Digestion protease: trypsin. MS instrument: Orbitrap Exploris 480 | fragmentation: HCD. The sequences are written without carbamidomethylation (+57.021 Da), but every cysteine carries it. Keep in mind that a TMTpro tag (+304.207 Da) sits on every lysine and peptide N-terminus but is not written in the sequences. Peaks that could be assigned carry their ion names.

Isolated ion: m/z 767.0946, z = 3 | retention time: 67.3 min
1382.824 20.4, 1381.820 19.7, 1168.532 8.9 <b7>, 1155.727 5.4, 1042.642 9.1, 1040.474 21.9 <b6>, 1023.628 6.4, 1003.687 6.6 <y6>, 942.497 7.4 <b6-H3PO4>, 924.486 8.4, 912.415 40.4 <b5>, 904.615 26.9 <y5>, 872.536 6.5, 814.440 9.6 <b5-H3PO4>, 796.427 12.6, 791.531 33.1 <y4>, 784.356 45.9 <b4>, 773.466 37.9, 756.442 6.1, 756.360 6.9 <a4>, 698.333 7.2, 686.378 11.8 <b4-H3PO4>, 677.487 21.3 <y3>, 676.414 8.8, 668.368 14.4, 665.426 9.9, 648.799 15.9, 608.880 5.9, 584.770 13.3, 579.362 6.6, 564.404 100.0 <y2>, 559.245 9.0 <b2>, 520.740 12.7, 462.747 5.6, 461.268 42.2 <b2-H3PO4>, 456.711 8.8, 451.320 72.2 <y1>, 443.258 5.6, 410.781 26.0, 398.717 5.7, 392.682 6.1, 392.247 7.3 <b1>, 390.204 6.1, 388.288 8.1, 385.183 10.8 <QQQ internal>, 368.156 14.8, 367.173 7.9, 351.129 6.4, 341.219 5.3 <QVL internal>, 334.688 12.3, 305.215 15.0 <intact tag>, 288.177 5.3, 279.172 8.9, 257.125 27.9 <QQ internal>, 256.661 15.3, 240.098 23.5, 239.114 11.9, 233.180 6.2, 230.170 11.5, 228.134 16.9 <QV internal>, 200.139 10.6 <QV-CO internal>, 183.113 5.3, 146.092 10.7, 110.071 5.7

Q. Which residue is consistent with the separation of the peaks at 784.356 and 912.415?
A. The observed gap, 128.059, agrees with the residue mass of glutamine (Q), 128.059.

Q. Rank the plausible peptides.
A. SS[+79.9663]PQQQQQVLNILK [99%]

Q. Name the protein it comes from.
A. CREB-binding protein (CREBBP, Q92793), residues 2078 to 2091.

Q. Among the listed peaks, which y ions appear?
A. y1, y2, y3, y4, y5 and y6.

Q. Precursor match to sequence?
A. The m/z should be 767.0937 in theory, so the error is +1.1 ppm.

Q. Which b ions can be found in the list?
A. b1, b2, b4, b5, b6 and b7.